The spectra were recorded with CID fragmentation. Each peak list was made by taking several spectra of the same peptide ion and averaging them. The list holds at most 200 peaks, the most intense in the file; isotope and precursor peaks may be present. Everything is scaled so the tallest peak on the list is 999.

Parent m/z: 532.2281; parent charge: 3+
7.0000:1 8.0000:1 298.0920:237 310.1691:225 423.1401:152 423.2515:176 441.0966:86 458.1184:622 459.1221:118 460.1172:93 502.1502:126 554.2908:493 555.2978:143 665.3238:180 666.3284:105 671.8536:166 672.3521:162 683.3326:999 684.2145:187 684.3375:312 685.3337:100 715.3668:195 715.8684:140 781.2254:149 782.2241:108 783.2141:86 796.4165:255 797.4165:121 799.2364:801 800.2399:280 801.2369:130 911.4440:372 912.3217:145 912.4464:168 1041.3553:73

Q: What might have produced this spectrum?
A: C[Carbamidomethyl]HC[Carbamidomethyl]PEDIEMIYK
Chance of being right: 0.99

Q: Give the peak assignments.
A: 310.1691 [y2+] | 423.2515 [y3+] | 554.2908 [y4+] | 683.3326 [y5+] | 796.4165 [y6+] | 911.4440 [y7+] | 298.0920 [b2+] | 458.1184 [b3+] | 684.2145 [b5+] | 799.2364 [b6+] | 912.3217 [b7+] | 1041.3553 [b8+] | 665.3238 [y5-H2O+] | 781.2254 [b6-H2O+] | 502.1502 [internal C[Carbamidomethyl]PED] | 459.1221 [b3+ iso1] | 555.2978 [y4+ iso1] | 666.3284 [y5-H2O+ iso1] | 684.3375 [y5+ iso1] | 685.3337 [y5+ iso2] | 782.2241 [b6-H2O+ iso1] | 783.2141 [b6-H2O+ iso2] | 797.4165 [y6+ iso1] | 800.2399 [b6+ iso1] | 801.2369 [b6+ iso2] | 912.4464 [y7+ iso1]

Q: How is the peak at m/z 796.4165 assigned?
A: m/z 796.4165 is y6+: the last 6 residues (IEMIYK), charge 1+.